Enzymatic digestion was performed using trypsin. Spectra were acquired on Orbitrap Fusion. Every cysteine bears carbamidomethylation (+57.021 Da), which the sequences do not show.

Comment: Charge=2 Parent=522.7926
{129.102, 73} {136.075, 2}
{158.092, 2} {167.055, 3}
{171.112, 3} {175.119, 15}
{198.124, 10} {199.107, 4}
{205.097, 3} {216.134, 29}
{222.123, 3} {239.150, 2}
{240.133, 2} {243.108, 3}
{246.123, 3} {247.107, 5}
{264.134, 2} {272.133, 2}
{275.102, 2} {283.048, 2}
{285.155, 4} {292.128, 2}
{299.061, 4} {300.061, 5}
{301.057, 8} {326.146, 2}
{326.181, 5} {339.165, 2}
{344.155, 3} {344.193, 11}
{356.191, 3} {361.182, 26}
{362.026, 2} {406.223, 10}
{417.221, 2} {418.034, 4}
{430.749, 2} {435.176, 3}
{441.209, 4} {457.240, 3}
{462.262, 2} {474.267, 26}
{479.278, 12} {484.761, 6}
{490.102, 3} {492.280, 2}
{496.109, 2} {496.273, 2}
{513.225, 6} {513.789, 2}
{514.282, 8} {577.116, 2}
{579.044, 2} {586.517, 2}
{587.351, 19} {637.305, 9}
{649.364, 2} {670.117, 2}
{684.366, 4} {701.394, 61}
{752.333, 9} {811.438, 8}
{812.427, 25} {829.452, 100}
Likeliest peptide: SKQNLIGER
Confidence in the match: 99%
Modified residues: none
Chemical formula: C43H77N15O15
Theoretical neutral mass: 1043.5724 Da
Precursor error: -1.6 ppm
Share of listed intensity explained: 67%
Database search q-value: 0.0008
Measured neutral mass: 1043.571 Da
Residues whose order the peaks leave open: G7-E8
Annotation: y7 at 829.452, y6 at 701.394, b2 at 216.134, y3 at 361.182, y4 at 474.267, y7-NH3 at 812.427, y5 at 587.351, y1 at 175.119, y8^2 at 479.278, b3 at 344.193, y7-H2O^2 at 406.223, b2-H2O at 198.124, precursor-NH3^2 at 514.282, y7-H2O at 811.438, b3-H2O at 326.181, b4-NH3 at 441.209, y6-NH3 at 684.366, b2-NH3 at 199.107, y4-NH3 at 457.240, y3-NH3 at 344.155, int QN at 243.108, int IG at 171.112, int QNL at 356.191, y1-NH3 at 158.092, precursor-H2O^2 at 513.789